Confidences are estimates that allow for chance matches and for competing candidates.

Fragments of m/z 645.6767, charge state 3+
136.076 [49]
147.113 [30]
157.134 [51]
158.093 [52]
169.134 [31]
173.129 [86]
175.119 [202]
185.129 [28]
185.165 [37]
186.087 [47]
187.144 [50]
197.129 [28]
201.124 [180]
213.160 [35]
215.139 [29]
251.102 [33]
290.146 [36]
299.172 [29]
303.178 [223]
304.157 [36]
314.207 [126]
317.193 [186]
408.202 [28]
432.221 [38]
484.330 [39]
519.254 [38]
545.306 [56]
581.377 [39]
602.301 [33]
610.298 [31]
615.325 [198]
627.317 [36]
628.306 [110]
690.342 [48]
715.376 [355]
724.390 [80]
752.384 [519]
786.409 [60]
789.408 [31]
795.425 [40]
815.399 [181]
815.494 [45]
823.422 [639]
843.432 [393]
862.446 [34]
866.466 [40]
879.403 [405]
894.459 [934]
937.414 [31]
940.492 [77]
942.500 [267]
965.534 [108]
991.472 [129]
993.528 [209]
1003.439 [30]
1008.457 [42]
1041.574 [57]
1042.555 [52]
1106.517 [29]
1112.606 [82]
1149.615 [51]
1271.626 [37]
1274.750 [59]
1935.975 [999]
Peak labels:
175.12	y1 +R
303.18	y2 +Q
519.25	y4 +TD
715.38	y6 +PV
786.41	y7 +A
843.43	y8 +G
942.50	y9 +V
1041.57	y10 +V
1112.61	y11 +A
615.33	b5
752.38	b6 +H
823.42	b7 +A
894.46	b8 +A
993.53	b9 +V
1149.62	b11 +VG
158.09	y1-NH3
724.39	a6
795.43	a7
866.47	a8
965.53	a9
169.13	int PV-CO
173.13	int VT-CO
197.13	int PV
201.12	int VT
Leading candidate: RPDVFHAAVVGAPVTDQR
Estimated probability: 0.99
Formula: C85H135N27O25; Explained intensity: 59%; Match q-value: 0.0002; Species: Streptomyces rimosus; Measured neutral mass: 1934.008 Da; Order taken from the database: R1-F5, P13-V14, T15-D16

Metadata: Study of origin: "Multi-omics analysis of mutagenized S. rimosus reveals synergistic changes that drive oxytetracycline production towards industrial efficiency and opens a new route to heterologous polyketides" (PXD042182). Species: Streptomyces rimosus subsp. rimosus. The sample: material: cells. Protein digestion was performed with trypsin. Instrument of acquisition: Q Exactive HF. Fragment peaks have been charge-reduced to 1+ wherever their charge could be determined.